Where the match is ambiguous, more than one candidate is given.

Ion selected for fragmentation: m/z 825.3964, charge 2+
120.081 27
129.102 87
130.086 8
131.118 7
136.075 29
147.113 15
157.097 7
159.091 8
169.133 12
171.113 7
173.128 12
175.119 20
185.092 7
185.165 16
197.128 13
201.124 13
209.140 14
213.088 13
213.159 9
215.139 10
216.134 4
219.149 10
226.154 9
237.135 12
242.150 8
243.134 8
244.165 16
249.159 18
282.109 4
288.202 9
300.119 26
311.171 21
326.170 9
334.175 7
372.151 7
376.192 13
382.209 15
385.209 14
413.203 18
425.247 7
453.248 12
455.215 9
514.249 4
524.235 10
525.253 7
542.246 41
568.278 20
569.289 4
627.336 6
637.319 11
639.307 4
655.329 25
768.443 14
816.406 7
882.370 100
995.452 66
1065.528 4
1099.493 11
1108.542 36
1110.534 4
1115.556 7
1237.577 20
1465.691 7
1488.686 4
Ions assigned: immonium Y = 136.075, a2 = 157.097, internal IG = 171.113, y1 = 175.119, b2 = 185.092, internal PD = 213.088, internal LE-CO = 215.139, internal LE = 243.134, b3-H2O = 282.109, b3 = 300.119, internal PDL = 326.170, y3 = 376.192, a4 = 385.209, b4 = 413.203, internal PDLE = 455.215, a5 = 514.249, b5-H2O = 524.235, b5 = 542.246, a6 = 627.336, b6-H2O = 637.319, b6 = 655.329, y9 = 882.370, y10 = 995.452, y11 = 1108.542, y12 = 1237.577, y14 = 1465.691
Proposed sequence: SPDLEIIGGGGYDNSR (good)
Mods: none
Formula: C69H108N20O27
Calculated mass: 1648.7693 Da
Share of listed intensity explained: 52%
Bonds covered: 8 of 15
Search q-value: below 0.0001
Precursor neutral mass: 1648.778 Da
Residues the ladder does not order: S1-P2, G8-D13, N14-S15

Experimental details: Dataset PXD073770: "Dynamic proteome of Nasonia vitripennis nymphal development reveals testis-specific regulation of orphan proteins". Source species: Nasonia vitripennis. Peptides were generated by digestion with trypsin. Source instrument: Q Exactive HF.